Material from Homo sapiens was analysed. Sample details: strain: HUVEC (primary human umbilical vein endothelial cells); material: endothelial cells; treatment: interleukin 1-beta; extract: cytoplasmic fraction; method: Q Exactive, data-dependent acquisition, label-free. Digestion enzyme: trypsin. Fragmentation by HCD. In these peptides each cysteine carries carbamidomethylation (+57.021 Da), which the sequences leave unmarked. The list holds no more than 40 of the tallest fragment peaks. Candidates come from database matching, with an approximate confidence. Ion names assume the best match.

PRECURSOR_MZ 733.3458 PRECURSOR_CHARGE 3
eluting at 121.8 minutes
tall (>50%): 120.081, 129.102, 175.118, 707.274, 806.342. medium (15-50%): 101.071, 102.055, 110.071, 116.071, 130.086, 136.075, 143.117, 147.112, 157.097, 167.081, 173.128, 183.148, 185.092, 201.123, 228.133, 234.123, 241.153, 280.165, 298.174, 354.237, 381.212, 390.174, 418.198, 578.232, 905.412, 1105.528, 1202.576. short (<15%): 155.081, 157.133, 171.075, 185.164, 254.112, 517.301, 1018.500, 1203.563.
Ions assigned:
y1	175.118
y4	418.198
y5	578.232
y6	707.274
y7	806.342
y8	905.412
y9	1018.500
y10	1105.528
y11	1202.576
b3	390.174
a2	234.123
int SP-CO	157.097
int SP-H2O	167.081
int SI-CO	173.128
int SP	185.092
int SI	201.123
int PSL-H2O	280.165
int PSL	298.174
imm. Q	101.071
imm. E	102.055
imm. F	120.081
Proposed peptides:
1) NFQM(+15.99)ASITSPSLVVECGGER, probability 99%
Modifications: oxidation on M4; Molecular formula: C91H148N26O33S2; Monoisotopic mass: 2197.0144 Da; Error: +0.6 ppm; Intensity explained: 58%; Protein: Myoferlin (MYOF, Q9NZM1); Protein's organism: Homo sapiens; Observed mass: 2197.016 Da; Residues whose order the peaks leave open: N1-Q3, M4-S9, G17-E19